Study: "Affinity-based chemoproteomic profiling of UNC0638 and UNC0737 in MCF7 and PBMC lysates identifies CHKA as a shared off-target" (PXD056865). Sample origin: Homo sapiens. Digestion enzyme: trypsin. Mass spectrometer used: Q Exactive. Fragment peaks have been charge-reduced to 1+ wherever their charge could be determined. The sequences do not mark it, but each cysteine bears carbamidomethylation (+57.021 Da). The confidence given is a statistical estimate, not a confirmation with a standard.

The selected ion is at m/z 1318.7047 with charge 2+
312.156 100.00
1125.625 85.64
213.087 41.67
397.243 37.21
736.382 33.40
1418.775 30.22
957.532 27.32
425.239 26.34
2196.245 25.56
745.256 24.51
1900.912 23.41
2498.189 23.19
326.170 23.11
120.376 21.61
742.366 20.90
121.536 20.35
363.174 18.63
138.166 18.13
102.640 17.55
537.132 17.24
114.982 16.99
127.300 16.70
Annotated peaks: 957.53 = y8 | 1125.63 = y10 | 1418.78 = y13 | 326.17 = b3 | 425.24 = b4 | 736.38 = b7 | 397.24 = a4 | 312.16 = PDV internal
Best match: IPDVPVDPSPGSGPPVPAPDLLMQIK (possible, 60%) / other (possible, 40%)
Precursor neutral mass: 2635.395 Da